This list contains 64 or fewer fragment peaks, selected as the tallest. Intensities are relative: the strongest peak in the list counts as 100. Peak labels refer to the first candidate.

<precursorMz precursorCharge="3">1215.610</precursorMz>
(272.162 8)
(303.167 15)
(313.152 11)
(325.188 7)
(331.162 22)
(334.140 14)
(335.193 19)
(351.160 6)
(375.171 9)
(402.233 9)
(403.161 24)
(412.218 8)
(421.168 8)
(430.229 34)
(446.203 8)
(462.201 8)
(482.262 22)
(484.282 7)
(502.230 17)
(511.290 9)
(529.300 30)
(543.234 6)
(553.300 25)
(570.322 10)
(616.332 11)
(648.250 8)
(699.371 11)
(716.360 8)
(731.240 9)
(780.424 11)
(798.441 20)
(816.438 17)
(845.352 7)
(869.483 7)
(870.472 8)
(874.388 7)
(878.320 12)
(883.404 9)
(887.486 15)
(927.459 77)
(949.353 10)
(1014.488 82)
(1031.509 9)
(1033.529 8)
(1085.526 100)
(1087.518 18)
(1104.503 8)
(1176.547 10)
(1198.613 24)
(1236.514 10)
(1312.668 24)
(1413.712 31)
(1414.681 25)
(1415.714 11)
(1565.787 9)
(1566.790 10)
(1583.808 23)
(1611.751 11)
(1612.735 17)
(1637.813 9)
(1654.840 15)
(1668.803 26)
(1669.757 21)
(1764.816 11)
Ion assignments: 272.162 internal-TVA, 303.167 a_4, 313.152 b_4-H2O, 331.162 b_4, 334.140 internal-AFD, 335.193 y_3, 402.233 a_5, 412.218 b_5-H2O, 430.229 b_5, 446.203 internal-PNYA, 462.201 internal-AFDQ, 482.262 y_4, 511.290 b_6-H2O, 529.300 b_6, 553.300 y_5, 616.332 b_7, 699.371 b_8-H2O, 716.360 y_6, 798.441 b_9-H2O, 887.486 b_10, 927.459 y_8, 1014.488 y_9, 1085.526 y_10, 1198.613 y_11, 1312.668 y_12, 1413.712 y_13, 1565.787 y_15-H2O, 1566.790 y_15-NH3, 1583.808 y_15, 1637.813 y_16-NH3, 1654.840 y_16
Candidate sequences:
1. SSGVVVSTVAFDQDGDEALLAGLTNIASPNYAFTSK, confident, 99%
Chemical formula: C160H250N40O57; Explained intensity: 65%; Bonds covered: 17 of 35; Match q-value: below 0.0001; Neutral mass: 3643.808 Da

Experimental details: enzyme=trypsin. Ion dissociation was performed by HCD.